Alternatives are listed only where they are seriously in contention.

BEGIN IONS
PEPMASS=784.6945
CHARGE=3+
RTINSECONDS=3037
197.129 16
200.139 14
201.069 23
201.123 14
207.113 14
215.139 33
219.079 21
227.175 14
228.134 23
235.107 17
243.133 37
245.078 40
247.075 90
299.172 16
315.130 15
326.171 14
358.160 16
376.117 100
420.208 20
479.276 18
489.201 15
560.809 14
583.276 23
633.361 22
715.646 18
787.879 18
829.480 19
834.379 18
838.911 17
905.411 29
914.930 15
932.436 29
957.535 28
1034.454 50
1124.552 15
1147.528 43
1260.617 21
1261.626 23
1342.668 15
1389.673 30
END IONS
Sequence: MDEITSTGQELLEANHYASDK [99%]
Calculated mass: 2351.0587 Da
Mass error: +1.3 ppm
Intensity explained: 72%
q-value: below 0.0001
What each peak is: 197.129 (internal-IT-H2O), 207.113 (internal-YA-CO), 215.139 (internal-IT), 219.079 (a2), 227.175 (internal-LL), 235.107 (internal-YA), 243.133 (internal-EI), 245.078 (internal-DE), 247.075 (b2), 315.130 (internal-GQE), 358.160 (internal-DEI), 376.117 (b3), 420.208 (y4), 489.201 (b4), 583.276 (y5), 787.879 (y14^2+), 834.379 (y7), 905.411 (y8), 932.436 (y17^2+), 1034.454 (y9), 1147.528 (y10), 1260.617 (y11), 1261.626 (y11 isotope), 1389.673 (y12)

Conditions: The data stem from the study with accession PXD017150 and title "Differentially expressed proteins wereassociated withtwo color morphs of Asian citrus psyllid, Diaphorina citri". Derived from Diaphorina citri. Proteins were cut into peptides with trypsin. Instrument used: Q Exactive.